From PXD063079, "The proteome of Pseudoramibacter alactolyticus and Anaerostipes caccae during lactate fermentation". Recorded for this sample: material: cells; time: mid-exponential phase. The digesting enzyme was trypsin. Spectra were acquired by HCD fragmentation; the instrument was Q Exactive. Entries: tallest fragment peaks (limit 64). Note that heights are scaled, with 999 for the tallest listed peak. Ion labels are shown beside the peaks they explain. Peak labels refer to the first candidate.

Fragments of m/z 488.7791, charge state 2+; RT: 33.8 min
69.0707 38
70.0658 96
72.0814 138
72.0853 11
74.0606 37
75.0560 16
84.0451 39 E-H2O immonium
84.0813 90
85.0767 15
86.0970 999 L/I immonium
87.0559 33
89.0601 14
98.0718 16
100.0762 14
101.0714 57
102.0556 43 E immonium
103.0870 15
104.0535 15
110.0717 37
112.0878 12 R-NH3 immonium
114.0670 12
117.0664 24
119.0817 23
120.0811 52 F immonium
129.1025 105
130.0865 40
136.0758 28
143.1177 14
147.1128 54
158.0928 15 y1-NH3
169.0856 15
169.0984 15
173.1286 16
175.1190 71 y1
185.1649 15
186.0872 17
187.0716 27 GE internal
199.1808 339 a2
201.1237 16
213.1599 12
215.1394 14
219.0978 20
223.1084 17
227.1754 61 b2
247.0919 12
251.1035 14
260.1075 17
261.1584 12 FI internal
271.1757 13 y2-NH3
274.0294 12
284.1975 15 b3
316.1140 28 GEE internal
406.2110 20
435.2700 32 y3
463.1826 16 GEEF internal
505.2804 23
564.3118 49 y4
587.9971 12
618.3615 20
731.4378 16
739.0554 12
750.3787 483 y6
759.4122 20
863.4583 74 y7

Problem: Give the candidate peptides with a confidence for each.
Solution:
1) IIGEEFIR [0.99]

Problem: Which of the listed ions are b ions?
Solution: b2 and b3.

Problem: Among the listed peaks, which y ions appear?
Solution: y1, y3, y4, y6 and y7.

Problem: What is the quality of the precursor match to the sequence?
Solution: Expected m/z 488.7767; deviation +4.8 ppm.

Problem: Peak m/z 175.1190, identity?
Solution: The peak at m/z 175.1190 comes from y1, that is, the last residue (R), charge 1+.